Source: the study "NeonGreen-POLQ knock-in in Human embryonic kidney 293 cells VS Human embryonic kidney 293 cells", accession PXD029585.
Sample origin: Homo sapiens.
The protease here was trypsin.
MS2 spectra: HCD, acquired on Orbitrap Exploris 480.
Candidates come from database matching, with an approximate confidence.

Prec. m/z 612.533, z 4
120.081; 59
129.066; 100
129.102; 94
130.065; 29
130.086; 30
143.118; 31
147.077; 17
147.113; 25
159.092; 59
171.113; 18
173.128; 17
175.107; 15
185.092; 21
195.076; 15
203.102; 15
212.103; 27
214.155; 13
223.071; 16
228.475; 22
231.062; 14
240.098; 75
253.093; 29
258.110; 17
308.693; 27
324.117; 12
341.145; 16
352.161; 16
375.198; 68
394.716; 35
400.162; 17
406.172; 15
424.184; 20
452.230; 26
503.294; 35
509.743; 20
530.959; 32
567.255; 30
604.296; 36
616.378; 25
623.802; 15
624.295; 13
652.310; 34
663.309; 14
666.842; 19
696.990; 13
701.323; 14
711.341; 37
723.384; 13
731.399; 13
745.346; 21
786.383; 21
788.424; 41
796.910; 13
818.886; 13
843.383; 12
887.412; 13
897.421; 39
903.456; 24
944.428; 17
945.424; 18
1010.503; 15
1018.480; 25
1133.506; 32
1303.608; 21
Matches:
#1 EQTTVDHFWGLDDDGDLKGGNK: 0.99
PTMs: none | Calculated monoisotopic mass: 2446.1037 Da | Matched intensity: 65% | Cleavages seen: 17 of 21 | Source protein: SUN domain-containing protein 1 (SUN1, O94901) | Location: 142-163 | Organism: Homo sapiens | Precursor neutral mass: 2446.103 Da | Residues whose order the peaks leave open: E1-Q2, V5-D6, G19-N21
Peak annotations: immonium F 120.081; y1-H2O 129.102; y1-NH3 130.086; GL-CO internal 143.118; y1 147.113; immonium W 159.092; GL internal 171.113; TT-CO internal 175.107; TT-H2O internal 185.092; TT internal 203.102; DD internal 231.062; b2-H2O 240.098; DH internal 253.093; b2 258.110; y6 2+ 308.693; b3-H2O 341.145; VDH internal 352.161; y4 375.198; y8 2+ 394.716; DHF internal 400.162; y9 2+ 452.230; y5 503.294; y10 2+ 509.743; y11 2+ 567.255; y6 616.378; y12 2+ 623.802; y13 2+ 652.310; y18 3+ 663.309; y19 3+ 696.990; y7 731.399; y14 2+ 745.346; y8 788.424; y15 2+ 818.886; y16 2+ 887.412; y9 903.456; y10 1018.480; y11 1133.506; y13 1303.608